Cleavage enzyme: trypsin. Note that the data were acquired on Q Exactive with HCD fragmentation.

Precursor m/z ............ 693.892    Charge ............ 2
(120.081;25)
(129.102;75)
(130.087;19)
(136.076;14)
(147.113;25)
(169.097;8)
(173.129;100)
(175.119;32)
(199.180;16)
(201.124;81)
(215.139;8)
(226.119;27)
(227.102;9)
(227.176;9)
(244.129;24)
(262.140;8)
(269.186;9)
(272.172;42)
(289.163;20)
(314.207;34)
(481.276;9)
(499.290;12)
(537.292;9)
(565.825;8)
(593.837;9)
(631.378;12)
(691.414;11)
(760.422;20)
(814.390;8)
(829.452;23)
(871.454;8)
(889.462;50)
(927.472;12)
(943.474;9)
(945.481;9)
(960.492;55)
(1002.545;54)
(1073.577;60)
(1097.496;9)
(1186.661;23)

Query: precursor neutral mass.
1385.769 Da = 2 × (m/z − 1.00728).

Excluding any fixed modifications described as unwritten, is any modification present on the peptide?
No modification to report.

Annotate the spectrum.
147.113 (y1 +K) | 262.140 (y2 +D) | 829.452 (y7) | 960.492 (y8 +M) | 1073.577 (y9 +I) | 537.292 (y9++) | 1186.661 (y10 +I) | 593.837 (y10++) | 201.124 (b2 +SL) | 314.207 (b3 +I) | 129.102 (y1-H2O) | 130.087 (y1-NH3) | 244.129 (y2-H2O) | 943.474 (y8-NH3) | 173.129 (a2) | 199.180 (LI-CO internal) | 227.176 (LI internal)

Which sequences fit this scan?
SLIIMNRPSLDK, probability 99%
Likely also present: AADKLEETILER (2+, m/z 694.38): 175.119 (y1) | 499.290 (b5) | 631.378 (y5) | 760.422 (y6) | 889.462 (y7) | 1002.545 (y8)